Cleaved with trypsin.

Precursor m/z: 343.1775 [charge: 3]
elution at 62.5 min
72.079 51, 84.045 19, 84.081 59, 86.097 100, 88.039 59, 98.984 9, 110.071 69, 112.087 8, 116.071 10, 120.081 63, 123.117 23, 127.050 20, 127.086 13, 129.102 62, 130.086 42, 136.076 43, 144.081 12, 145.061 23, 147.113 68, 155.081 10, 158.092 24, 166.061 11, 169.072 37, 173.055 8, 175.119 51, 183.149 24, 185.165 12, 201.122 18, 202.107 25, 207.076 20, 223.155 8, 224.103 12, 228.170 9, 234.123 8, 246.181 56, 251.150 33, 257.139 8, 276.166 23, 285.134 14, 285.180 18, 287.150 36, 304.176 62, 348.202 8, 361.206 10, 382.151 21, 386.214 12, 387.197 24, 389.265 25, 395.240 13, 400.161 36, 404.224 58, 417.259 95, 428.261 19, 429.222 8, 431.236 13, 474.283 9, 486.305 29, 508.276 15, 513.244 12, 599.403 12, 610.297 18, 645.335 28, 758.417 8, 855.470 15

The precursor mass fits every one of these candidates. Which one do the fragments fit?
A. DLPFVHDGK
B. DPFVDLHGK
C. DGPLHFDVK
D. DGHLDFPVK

C, i.e. DGPLHFDVK. b and y ions matched in the spectrum: 1 for A, 1 for B, 8 for C and 4 for D.

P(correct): 0.99
Peak assignments: 86.097 imm L/I | 110.071 imm H | 147.113 y1 | 120.081 imm F | 129.102 y1-H2O | 88.039 a1 | 84.081 imm K-NH3 | 246.181 y2 | 72.079 imm V | 130.086 y1-NH3 | 400.161 int(HFD) | 645.335 y5 | 145.061 a2 | 610.297 int(PLHFD) | 508.276 y4 | 855.470 y7 | 513.244 int(LHFD) | 361.206 y3 | 228.170 y2-H2O | 173.055 b2 | 758.417 y6 | 348.202 int(PLH)